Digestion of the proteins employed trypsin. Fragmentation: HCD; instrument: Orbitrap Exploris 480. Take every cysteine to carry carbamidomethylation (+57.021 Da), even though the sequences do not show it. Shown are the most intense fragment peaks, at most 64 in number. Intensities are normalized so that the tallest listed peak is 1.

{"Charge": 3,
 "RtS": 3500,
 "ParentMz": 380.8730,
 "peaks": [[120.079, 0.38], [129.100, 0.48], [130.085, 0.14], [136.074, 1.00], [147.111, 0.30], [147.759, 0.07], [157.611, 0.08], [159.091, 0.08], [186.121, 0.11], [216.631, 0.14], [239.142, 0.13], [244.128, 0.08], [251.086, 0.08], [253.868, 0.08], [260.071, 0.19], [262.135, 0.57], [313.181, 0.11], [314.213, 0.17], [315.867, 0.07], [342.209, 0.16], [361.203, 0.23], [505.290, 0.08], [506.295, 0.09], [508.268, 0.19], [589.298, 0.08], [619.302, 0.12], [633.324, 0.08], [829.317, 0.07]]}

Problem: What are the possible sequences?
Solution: GKGVYQFVDK, 0.99

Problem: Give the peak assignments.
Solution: 120.079 [F immonium] | 129.100 [y1-H2O] | 130.085 [y1-NH3] | 136.074 [Y immonium] | 147.111 [y1] | 186.121 [b2] | 244.128 [y2-H2O] | 262.135 [y2] | 314.213 [a4] | 342.209 [b4] | 361.203 [y3] | 508.268 [y4] | 619.302 [y5-NH3] | 633.324 [b6]

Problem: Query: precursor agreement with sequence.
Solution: With a calculated m/z of 380.8731, the error comes to -0.3 ppm.